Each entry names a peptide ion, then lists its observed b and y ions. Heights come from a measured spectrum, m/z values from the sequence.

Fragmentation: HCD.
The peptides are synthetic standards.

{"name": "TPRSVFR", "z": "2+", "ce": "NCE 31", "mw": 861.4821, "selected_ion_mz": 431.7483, "peak_mz": [175.119,199.108,322.187,332.698,355.209,381.224,421.256,442.241,508.288,541.309,688.378], "y": [100,5,12,12,3,57,12,4,70,21,32], "assignment": ["y1","b2","y2","y5^2","b3","y6^2","y3","b4","y4","b5","b6"]}

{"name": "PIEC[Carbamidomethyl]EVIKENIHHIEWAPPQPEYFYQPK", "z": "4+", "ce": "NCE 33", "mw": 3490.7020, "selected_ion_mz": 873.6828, "peak_mz": [147.113,211.144,244.166,340.187,372.224,533.936,535.287,536.261,614.645,629.260,648.817,676.672,677.332,682.356,697.343,700.351,728.328,731.872,732.702,800.401,841.412,845.419,856.943,921.464,974.462,986.481,1014.504,1015.494,1050.023,1051.515,1071.515,1212.593,1296.626,1462.736], "y": [10,24,49,21,7,4,17,32,11,21,4,13,6,13,66,34,27,10,18,26,20,38,20,31,8,8,24,12,78,16,100,7,18,7], "assignment": ["y1","b2","y2","b3","y3","b13^3","y4","y8^2","b15^3","b5","y10^2","b16^3","y16^3","y5","y11^2","b17^3","b6","b12^2","b18^3","b13^2","b7","y6","b14^2","b15^2","y7","b24^3","b16^2","y16^2","b17^2","y25^3","y8","b10","y10","b12"]}

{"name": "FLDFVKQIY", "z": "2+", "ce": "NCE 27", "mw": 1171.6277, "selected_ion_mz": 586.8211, "peak_mz": [182.081,261.160,295.165,376.187,399.231,423.224,439.742,496.284,523.255,551.319,622.324,650.387,750.419,797.456,878.477,912.483,991.561,1025.567], "y": [67,53,11,36,1,5,13,3,9,31,16,20,12,24,74,100,56,13], "assignment": ["y1","b2","y2","b3","y6^2","y3","b7^2","b8^2","b4","y4","b5","y5","b6","y6","b7","y7","b8","y8"]}

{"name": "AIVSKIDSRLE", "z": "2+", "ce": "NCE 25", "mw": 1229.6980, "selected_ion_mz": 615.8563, "peak_mz": [148.060,185.128,284.197,371.229,430.745,474.261,485.788,499.324,504.278,523.796,542.330,580.338,612.408,619.305,727.435,732.389,860.484,947.516,1046.584], "y": [6,41,23,15,12,43,14,14,53,100,19,10,18,39,40,76,28,63,32], "assignment": ["y1","b2","b3","b4","y7^2","y8^2","b9^2","b5","y4","y9^2","b10^2","y10^2","b6","y5","b7","y6","y7","y8","y9"]}

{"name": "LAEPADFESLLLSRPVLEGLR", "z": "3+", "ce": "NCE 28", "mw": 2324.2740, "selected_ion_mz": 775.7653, "peak_mz": [175.119,185.128,314.171,570.348,626.890,683.432,726.948,783.472,791.470,865.004,922.517,958.036,1006.562,1071.084,1106.602], "y": [8,66,40,8,7,7,16,11,20,19,23,15,100,11,9], "assignment": ["y1","b2","b3","y10^2","y11^2","y12^2","y13^2","y7","y14^2","y15^2","y16^2","y17^2","y18^2","y19^2","y20^2"]}

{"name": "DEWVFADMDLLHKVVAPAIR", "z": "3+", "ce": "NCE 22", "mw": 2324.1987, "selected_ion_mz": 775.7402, "peak_mz": [175.119,245.077,431.156,456.293,495.814,527.330,530.225,552.356,608.898,626.398,666.411,677.293,725.467,731.932,748.330,789.445,824.964,850.411,898.498,948.032,1041.072], "y": [2,8,41,2,2,4,28,2,2,6,2,5,2,6,3,20,36,8,100,37,9], "assignment": ["y1","b2","b3","y4","y9^2","y5","b4","y10^2","y11^2","y6","y12^2","b5","y7","y13^2","b6","y14^2","y15^2","b14^2","y16^2","y17^2","y18^2"]}